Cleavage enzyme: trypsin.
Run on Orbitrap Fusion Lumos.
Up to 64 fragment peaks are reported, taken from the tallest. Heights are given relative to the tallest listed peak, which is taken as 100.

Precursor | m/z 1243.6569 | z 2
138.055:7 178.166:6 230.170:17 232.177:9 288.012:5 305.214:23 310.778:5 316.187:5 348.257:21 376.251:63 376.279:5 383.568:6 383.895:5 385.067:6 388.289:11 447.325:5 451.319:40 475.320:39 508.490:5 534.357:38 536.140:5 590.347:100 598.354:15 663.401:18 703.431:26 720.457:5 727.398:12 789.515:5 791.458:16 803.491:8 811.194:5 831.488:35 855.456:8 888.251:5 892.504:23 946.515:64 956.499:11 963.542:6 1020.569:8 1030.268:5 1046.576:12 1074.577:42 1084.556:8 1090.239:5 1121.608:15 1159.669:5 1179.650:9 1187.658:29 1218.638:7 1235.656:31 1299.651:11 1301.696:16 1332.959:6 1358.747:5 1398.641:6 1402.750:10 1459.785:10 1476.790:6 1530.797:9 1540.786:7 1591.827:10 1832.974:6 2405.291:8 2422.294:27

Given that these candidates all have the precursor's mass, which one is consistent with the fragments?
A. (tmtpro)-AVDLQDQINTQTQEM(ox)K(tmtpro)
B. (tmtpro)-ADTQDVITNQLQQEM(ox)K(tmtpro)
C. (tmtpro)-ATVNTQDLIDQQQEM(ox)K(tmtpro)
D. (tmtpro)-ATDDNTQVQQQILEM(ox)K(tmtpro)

Best fit: A
Matched b and y ions per candidate: 19 for A, 5 for B, 6 for C and 4 for D.

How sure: secure, 99%
Matched peaks: 451.319 -> y1+, 598.354 -> y2+, 727.398 -> y3+, 855.456 -> y4+, 956.499 -> y5+, 1084.556 -> y6+, 1299.651 -> y8+, 1540.786 -> y10+, 376.251 -> b1+, 475.320 -> b2+, 590.347 -> b3+, 703.431 -> b4+, 831.488 -> b5+, 946.515 -> b6+, 1074.577 -> b7+, 1187.658 -> b8+, 1301.696 -> b9+, 1402.750 -> b10+, 1530.797 -> b11+, 534.357 -> y2-CH4SO+, 663.401 -> y3-CH4SO+, 791.458 -> y4-CH4SO+, 892.504 -> y5-CH4SO+, 1020.569 -> y6-CH4SO+, 1121.608 -> y7-CH4SO+, 1235.656 -> y8-CH4SO+, 1476.790 -> y10-CH4SO+, 1591.827 -> y11-CH4SO+, 1832.974 -> y13-CH4SO+, 348.257 -> a1+, 447.325 -> a2+, 803.491 -> a5+, 1046.576 -> a7+, 1159.669 -> a8+, 305.214 -> cleaved tag